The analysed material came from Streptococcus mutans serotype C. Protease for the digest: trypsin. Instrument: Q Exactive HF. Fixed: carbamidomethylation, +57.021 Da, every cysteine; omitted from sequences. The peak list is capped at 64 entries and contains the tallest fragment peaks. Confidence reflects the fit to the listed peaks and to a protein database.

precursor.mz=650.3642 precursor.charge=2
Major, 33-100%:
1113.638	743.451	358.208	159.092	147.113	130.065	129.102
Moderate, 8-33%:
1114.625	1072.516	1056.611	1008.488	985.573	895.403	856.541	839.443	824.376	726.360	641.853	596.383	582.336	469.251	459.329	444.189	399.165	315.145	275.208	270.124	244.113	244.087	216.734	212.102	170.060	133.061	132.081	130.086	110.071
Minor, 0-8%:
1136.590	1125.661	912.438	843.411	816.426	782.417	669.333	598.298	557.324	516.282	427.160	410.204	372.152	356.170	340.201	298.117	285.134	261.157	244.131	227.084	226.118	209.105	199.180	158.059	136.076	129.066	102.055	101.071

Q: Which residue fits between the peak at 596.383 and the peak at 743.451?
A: Peak-to-peak difference 147.068; matches phenylalanine (F), residue mass 147.068.

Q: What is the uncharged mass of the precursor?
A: 1298.714 Da, found by subtracting 1.00728 from the m/z and multiplying the difference by 2.

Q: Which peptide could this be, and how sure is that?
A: WGAEIFHALKK
Reliability: almost certain, 99%

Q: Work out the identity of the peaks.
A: 147.113 y1, 275.208 y2, 459.329 y4, 596.383 y5, 743.451 y6, 856.541 y7, 985.573 y8, 1056.611 y9, 1113.638 y10, 557.324 y10^2, 244.113 b2, 315.145 b3, 444.189 b4, 912.438 b8, 129.102 y1-H2O, 130.086 y1-NH3, 1136.590 b10-NH3, 641.853 parent-NH3^2, 101.071 internal GA-CO, 129.066 internal GA, 209.105 internal HA, 285.134 internal FH, 356.170 internal FHA, 102.055 E immonium, 110.071 H immonium, 159.092 W immonium